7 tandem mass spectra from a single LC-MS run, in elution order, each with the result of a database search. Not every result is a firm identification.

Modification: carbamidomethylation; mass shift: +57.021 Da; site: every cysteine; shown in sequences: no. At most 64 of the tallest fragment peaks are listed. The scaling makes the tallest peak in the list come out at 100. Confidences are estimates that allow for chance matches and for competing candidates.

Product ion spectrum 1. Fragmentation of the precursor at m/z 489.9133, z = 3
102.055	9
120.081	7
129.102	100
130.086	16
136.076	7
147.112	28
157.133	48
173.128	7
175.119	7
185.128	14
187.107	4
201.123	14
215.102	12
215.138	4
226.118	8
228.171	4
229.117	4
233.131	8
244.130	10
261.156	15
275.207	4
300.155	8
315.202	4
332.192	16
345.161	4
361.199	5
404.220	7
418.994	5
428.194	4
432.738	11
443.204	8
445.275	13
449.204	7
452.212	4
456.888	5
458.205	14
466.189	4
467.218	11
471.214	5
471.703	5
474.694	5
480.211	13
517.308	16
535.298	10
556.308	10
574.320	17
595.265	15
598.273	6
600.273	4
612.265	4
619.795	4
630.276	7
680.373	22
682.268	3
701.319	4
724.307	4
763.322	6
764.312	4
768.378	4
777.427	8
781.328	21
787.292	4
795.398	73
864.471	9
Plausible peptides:
- VKDIDEGIELANK with an aluminium ion in place of three protons (+23.958 Da); the site is not settled 90%
From protein: Malonate-semialdehyde dehydrogenase (iolA, A0ABN3Z6U2)
Taxon: Bacillus atrophaeus
Fragment ions: 102.055 (E immonium), 129.102 (y1-H2O), 130.086 (y1-NH3), 147.112 (y1), 228.171 (b2), 244.130 (y2-NH3), 261.156 (y2), 300.155 (internal-EGI), 332.192 (y3), 445.275 (y4), 456.888 (y12+++), 556.308 (y5-H2O), 574.320 (y5), 595.265 (b5), 612.265 (y11-NH3++), 724.307 (b6), 763.322 (b7-H2O), 781.328 (b7)

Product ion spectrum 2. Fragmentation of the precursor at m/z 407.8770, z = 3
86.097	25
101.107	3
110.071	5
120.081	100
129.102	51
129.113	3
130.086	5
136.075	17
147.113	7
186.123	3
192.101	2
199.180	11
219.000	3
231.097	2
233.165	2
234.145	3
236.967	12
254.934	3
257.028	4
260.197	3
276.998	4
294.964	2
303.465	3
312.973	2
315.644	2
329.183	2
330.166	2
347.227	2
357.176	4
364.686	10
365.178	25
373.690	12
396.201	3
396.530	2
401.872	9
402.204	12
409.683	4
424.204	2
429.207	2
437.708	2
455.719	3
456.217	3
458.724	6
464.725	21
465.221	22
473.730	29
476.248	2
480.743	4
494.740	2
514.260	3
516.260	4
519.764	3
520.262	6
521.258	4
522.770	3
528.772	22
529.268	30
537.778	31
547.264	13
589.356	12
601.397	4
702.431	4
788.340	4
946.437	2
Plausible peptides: no confident match

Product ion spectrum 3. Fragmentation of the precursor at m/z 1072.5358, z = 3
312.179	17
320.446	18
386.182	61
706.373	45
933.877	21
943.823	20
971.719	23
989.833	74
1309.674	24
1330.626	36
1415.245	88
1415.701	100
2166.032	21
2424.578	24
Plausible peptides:
- TFHPDMEIKIEDN[Deamidated]VLTVARPSDHKEHR 60%
Fragment ions: 312.179 (y2), 386.182 (b3), 706.373 (y5), 989.833 (y25+++), 1309.674 (y22++), 1415.701 (y24++)

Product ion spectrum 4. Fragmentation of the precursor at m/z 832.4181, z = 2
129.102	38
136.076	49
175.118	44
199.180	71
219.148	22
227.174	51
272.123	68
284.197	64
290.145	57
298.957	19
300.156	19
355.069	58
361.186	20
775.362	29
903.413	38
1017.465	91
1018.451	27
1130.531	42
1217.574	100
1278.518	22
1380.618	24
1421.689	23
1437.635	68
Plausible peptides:
- LLGYSINQQIEN[Deamidated]DR 95%
Intensity explained: 70%
From protein: Global transcriptional regulator CodY (codY, A0ABM5LW92)
Taxon: Bacillus atrophaeus
Fragment ions: 136.076 (Y immonium), 175.118 (y1), 199.180 (a2), 227.174 (b2), 284.197 (b3), 290.145 (y2), 775.362 (y6), 903.413 (y7), 1017.465 (y8), 1130.531 (y9), 1217.574 (y10), 1380.618 (y11), 1437.635 (y12)

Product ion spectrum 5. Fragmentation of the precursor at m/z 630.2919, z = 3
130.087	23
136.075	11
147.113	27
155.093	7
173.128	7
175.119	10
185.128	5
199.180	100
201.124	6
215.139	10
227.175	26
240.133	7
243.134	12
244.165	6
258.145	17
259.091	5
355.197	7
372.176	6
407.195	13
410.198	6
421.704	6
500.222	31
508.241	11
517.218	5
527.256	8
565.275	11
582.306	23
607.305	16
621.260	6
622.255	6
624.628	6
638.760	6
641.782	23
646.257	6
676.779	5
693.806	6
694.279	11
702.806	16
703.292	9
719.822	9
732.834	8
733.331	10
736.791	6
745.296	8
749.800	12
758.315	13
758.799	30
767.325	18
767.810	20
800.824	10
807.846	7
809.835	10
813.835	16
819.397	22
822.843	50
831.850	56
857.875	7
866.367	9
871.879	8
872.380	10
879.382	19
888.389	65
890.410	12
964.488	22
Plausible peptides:
- LLEELSFEAPDVTMEK with a calcium ion in place of two protons (+37.947 Da) (unlocalised) 90%
From protein: ATP-dependent protease ATPase subunit HslU (hslU, A0ABM5LW89)
Taxon: Bacillus atrophaeus
Fragment ions: 130.087 (y1-NH3), 147.113 (y1), 173.128 (internal-LS-CO), 199.180 (a2), 201.124 (internal-LS), 215.139 (internal-LE-CO), 227.175 (b2), 243.134 (internal-LE), 258.145 (y2-H2O), 259.091 (internal-EE), 372.176 (internal-LEE), 407.195 (y3), 410.198 (y7++), 508.241 (y4), 607.305 (y5), 646.257 (y11++), 693.806 (y12-H2O++), 694.279 (y12-NH3++), 702.806 (y12++), 758.315 (y13-H2O++), 758.799 (y13-NH3++), 767.325 (y13++), 819.397 (y7), 822.843 (y14-H2O++), 831.850 (y14++), 879.382 (y15-H2O++), 888.389 (y15++)

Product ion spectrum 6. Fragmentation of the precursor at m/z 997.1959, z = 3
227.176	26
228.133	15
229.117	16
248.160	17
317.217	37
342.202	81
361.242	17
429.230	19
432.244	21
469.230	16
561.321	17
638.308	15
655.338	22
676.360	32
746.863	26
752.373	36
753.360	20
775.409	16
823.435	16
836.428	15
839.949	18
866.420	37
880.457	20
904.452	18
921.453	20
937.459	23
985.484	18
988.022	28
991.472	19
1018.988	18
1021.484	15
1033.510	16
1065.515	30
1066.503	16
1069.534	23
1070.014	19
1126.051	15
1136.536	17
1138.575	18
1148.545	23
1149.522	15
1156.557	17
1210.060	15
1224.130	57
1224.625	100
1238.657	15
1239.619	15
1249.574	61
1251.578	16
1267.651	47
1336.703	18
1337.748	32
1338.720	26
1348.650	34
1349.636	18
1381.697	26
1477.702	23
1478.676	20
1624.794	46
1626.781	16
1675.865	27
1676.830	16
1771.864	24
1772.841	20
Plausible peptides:
- LLDISPVITHQFPLEEFEKGFELMR with an M+1 precursor 90%
Intensity explained: 36%
From protein: L-threonine 3-dehydrogenase (tdh, A0ABM5LWF4)
Taxon: Bacillus atrophaeus
Fragment ions: 227.176 (b2), 342.202 (b3), 429.230 (internal-LDIS), 469.230 (internal-PLEE), 752.373 (y6), 880.457 (y7), 1018.988 (y16++), 1069.534 (y17++), 1126.051 (y18++), 1138.575 (y9-H2O), 1224.130 (y20++), 1224.625 (y20++ iso1), 1267.651 (y21++), 1381.697 (y23++), 1624.794 (y13), 1771.864 (y14)

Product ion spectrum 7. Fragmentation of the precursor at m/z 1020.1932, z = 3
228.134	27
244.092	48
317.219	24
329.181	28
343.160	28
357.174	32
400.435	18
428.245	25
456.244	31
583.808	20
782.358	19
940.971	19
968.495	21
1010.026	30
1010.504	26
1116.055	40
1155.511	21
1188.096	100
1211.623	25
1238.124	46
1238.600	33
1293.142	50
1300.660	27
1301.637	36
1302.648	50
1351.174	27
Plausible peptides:
- GGEIVQVGSPDDILRNPVNEFVEEFIGK with an M+1 precursor 90%
Intensity explained: 64%
From protein: Quaternary amine transport ATP-binding protein (BATR1942_14850, A0ABN3ZEI8)
Taxon: Bacillus atrophaeus
Fragment ions: 228.134 (internal-VQ), 244.092 (b3), 317.219 (y3), 329.181 (a4), 343.160 (internal-VNE), 357.174 (b4), 428.245 (a5), 456.244 (b5), 968.495 (y8), 1010.026 (y17++), 1116.055 (y19++), 1188.096 (y21++), 1293.142 (y23-NH3++), 1301.637 (y23++), 1351.174 (y24++)

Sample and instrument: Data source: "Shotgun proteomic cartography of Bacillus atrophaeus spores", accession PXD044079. The biological material was derived from Bacillus atrophaeus ATCC 9372. Shotgun proteomics was used to catalogue the proteome of Bacillus atrophaeus spores, a biological indicator used to test decontamination procedures. Four spore protein samples were analysed. Sample details: strain: ATCC 9372; material: spores; extract: SDS-PAGE single band, trypsin digest. Cleavage enzyme: trypsin. Acquired on Q Exactive HF.